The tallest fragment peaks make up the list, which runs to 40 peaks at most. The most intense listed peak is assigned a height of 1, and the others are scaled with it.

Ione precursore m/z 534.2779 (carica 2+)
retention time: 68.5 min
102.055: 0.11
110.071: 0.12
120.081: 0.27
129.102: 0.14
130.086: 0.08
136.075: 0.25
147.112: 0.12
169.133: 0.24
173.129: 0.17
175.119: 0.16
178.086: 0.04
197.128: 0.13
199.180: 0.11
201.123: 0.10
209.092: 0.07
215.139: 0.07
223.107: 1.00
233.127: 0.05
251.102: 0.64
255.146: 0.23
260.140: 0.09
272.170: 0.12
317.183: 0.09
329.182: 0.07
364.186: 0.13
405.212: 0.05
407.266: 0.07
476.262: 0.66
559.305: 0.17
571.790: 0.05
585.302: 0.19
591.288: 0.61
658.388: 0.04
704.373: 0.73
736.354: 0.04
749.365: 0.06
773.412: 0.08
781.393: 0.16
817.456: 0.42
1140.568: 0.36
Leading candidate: SYILDGFPR (very strong)
Modifications: none | Chemical formula: C50H74N12O14 | Precursor error: -3.3 ppm | Matched intensity: 63% | Backbone bonds with an ion: 6 of 8 | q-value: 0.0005 | Taxon: Drosophila melanogaster | Neutral mass: 1066.541 Da
Peak annotations: 120.08 (immonium F), 136.08 (immonium Y), 175.12 (y1), 223.11 (a2), 251.10 (b2), 255.15 (y2-NH3), 272.17 (y2), 364.19 (b3), 476.26 (y4), 591.29 (y5), 704.37 (y6), 817.46 (y7)

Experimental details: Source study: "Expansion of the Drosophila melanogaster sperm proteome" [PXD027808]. Source organism: Drosophila melanogaster. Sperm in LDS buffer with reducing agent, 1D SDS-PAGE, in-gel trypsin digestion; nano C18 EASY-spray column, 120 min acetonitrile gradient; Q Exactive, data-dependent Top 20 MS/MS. The enzyme used for digestion was trypsin. The mass spectrometer used for acquisition was Q Exactive.